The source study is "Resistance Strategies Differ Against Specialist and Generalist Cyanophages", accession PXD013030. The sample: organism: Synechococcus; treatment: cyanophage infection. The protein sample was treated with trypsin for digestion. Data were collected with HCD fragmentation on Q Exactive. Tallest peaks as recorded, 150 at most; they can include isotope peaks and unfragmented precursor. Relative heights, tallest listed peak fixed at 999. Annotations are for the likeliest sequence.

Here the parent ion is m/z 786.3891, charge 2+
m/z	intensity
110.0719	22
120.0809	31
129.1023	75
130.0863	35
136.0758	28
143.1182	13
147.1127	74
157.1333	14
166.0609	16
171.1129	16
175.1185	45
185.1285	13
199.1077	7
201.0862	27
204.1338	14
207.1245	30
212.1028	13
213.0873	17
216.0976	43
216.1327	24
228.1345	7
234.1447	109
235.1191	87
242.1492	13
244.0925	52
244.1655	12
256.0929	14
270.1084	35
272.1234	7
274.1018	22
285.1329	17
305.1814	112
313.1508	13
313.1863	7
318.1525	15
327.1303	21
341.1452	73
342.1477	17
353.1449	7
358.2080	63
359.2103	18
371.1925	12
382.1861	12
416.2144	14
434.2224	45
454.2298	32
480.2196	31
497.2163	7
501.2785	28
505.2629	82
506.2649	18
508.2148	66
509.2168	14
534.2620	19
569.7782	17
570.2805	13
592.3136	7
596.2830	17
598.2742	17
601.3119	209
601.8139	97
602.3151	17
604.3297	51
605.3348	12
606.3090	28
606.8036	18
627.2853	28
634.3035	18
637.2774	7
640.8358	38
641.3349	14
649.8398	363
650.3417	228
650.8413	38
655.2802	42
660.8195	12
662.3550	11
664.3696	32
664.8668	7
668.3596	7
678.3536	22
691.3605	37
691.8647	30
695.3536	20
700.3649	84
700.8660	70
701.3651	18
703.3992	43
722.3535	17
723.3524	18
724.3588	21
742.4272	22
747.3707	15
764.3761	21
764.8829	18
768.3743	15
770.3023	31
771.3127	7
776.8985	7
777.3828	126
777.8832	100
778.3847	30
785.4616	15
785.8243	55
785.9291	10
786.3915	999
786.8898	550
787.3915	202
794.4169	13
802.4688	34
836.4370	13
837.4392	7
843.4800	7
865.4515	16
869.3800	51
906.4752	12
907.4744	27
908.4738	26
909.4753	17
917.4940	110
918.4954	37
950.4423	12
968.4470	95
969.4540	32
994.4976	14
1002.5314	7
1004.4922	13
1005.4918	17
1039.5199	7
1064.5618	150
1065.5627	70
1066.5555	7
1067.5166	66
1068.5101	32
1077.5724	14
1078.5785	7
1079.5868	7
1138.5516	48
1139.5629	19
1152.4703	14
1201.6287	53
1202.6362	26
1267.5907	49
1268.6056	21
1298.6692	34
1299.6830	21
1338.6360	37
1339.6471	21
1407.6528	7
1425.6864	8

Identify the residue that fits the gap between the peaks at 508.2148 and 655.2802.
The spacing comes out at 147.0654. That corresponds to phenylalanine (F), residue mass 147.0684.

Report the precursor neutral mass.
1570.764 Da, found by subtracting 1.00728 from the m/z and multiplying the difference by 2.

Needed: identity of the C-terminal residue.
That is lysine (K).

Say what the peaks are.
147.1127 -> y1, 234.1447 -> y2, 305.1814 -> y3, 434.2224 -> y4, 505.2629 -> y5, 604.3297 -> y6, 703.3992 -> y7, 802.4688 -> y8, 917.4940 -> y9, 1064.5618 -> y10, 1201.6287 -> y11, 601.3119 -> y11^2+, 1298.6692 -> y12, 649.8398 -> y12^2+, 700.3649 -> y13^2+, 274.1018 -> b3, 508.2148 -> b5, 655.2802 -> b6, 770.3023 -> b7, 869.3800 -> b8, 968.4470 -> b9, 1067.5166 -> b10, 534.2620 -> b10^2+, 1138.5516 -> b11, 569.7782 -> b11^2+, 1267.5907 -> b12, 634.3035 -> b12^2+, 1338.6360 -> b13, 129.1023 -> y1-18, 130.0863 -> y1-17, 216.1327 -> y2-18, 416.2144 -> y4-18, 592.3136 -> y11-18^2+, 640.8358 -> y12-18^2+, 691.3605 -> y13-18^2+, 256.0929 -> b3-18, 353.1449 -> b4-18, 637.2774 -> b6-18, 950.4423 -> b9-18, 660.8195 -> b13-18^2+, 1407.6528 -> b14-18, 480.2196 -> a5, 627.2853 -> a6, 1039.5199 -> a10, 777.3828 -> parent-18^2+, 786.3915 -> parent^2+, 143.1182 -> int(VA-28), 171.1129 -> int(VA), 199.1077 -> int(TP), 201.0862 -> int(AE), 207.1245 -> int(PH-28), 235.1191 -> int(PH), 272.1234 -> int(AEA), 285.1329 -> int(HF), 371.1925 -> int(VAEA), 382.1861 -> int(PHF), 497.2163 -> int(PHFD), 596.2830 -> int(PHFDV), 695.3536 -> int(PHFDVV), 110.0719 -> imm(H), 120.0809 -> imm(F), 506.2649 -> y5 M+1, 509.2168 -> b5 M+1, 570.2805 -> b11^2+ M+1, 601.8139 -> y11^2+ M+1, 602.3151 -> y11^2+ M+2, 605.3348 -> y6 M+1, 641.3349 -> y12-18^2+ M+1, 650.3417 -> y12^2+ M+1, 650.8413 -> y12^2+ M+2, 691.8647 -> y13-18^2+ M+1, 700.8660 -> y13^2+ M+1, 701.3651 -> y13^2+ M+2, 771.3127 -> b7 M+1, 777.8832 -> parent-18^2+ M+1, 778.3847 -> parent-18^2+ M+2, 786.8898 -> parent^2+ M+1, 787.3915 -> parent^2+ M+2, 918.4954 -> y9 M+1, 969.4540 -> b9 M+1, 1065.5627 -> y10 M+1, 1139.5629 -> b11 M+1, 1202.6362 -> y11 M+1, 1299.6830 -> y12 M+1, 1339.6471 -> b13 M+1

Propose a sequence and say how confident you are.
GDTPHFDVVVAEASK
P(correct): 0.99

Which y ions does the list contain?
y1, y2, y3, y4, y5, y6, y7, y8, y9, y10, y11, y12 and y13.

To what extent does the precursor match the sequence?
The mass error is +0.6 ppm, as the calculated m/z is 786.3886.

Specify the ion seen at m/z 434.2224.
m/z 434.2224 is y4: the last 4 residues (EASK), charge 1+.